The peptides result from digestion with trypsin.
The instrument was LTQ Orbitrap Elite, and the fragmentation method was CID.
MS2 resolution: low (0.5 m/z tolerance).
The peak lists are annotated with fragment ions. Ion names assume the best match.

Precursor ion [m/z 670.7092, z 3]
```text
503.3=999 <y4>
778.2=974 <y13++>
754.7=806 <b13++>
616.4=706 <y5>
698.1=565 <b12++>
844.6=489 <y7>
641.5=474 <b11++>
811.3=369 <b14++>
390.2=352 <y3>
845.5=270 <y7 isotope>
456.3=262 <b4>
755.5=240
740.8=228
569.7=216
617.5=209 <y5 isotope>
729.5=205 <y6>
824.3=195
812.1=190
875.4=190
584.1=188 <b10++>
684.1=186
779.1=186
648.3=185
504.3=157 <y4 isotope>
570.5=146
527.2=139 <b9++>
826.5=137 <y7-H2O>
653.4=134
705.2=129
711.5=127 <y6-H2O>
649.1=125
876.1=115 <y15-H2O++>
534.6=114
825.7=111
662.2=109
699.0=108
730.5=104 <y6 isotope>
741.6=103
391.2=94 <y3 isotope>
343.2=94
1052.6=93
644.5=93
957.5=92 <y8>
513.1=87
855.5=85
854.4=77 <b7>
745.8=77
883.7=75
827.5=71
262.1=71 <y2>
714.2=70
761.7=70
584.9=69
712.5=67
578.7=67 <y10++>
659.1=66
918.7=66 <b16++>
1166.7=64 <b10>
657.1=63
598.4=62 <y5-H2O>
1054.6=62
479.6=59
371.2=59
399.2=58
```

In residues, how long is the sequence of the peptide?
Length: 17 residues.

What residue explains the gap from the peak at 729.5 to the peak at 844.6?
They sit 115.1 apart, and that matches aspartate (D) (residue mass 115.0).

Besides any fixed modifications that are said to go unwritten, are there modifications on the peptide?
No.

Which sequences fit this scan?
LKDVPWDQALDIILQSR
Probability correct: 0.90
Competing matches: none close

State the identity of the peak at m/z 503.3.
Peak at m/z 503.3, assigned y4: the last 4 residues (LQSR), charge 1+.

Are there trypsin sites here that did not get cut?
The sequence shows 1: after K2.

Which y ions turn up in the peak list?
y2, y3, y4, y5, y6, y7, y8, y10 and y13.

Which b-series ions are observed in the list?
b4, b7, b9, b10, b11, b12, b13, b14 and b16.